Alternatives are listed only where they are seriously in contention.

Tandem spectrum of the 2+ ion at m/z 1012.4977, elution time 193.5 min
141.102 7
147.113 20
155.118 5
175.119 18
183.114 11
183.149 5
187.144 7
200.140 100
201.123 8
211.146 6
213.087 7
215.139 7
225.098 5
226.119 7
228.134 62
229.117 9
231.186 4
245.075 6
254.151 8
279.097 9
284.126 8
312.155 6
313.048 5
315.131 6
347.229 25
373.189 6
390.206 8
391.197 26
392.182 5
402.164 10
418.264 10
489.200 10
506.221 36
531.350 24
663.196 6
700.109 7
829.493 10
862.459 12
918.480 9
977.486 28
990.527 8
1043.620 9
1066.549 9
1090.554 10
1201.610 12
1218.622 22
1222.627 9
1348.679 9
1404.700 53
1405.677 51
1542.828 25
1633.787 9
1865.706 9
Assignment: NLYDIGEQLDSEDLASLK selected as M+1, probability 90%
PTMs: none
Formula: C87H139N21O34
Source protein: Caspase-8 (CASP8, Q14790)
Organism: Homo sapiens
Precursor neutral mass: 2022.981 Da (M+1 peak)
Marked peaks: {"147.113": "y1", "347.229": "y3", "418.264": "y4", "531.350": "y5", "862.459": "y8", "977.486": "y9", "1090.554": "y10", "1218.622": "y11", "1404.700": "y13", "228.134": "b2", "391.197": "b3", "506.221": "b4", "1201.610": "y11-NH3", "373.189": "b3-H2O", "489.200": "b4-NH3", "200.140": "a2", "183.114": "internal SL-H2O", "201.123": "internal SL", "229.117": "internal DI", "245.075": "internal ED", "279.097": "internal YD", "315.131": "internal GEQ", "392.182": "internal LYD"}

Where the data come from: The sample was taken from Homo sapiens. Recorded for this sample: material: colon mucosa biopsy; clinical group: rheumatoid arthritis, gastrointestinal healthy; method: label-free LC-MS/MS, Q Exactive Plus, positive DDA. The digest was prepared with trypsin. The data were collected using HCD fragmentation.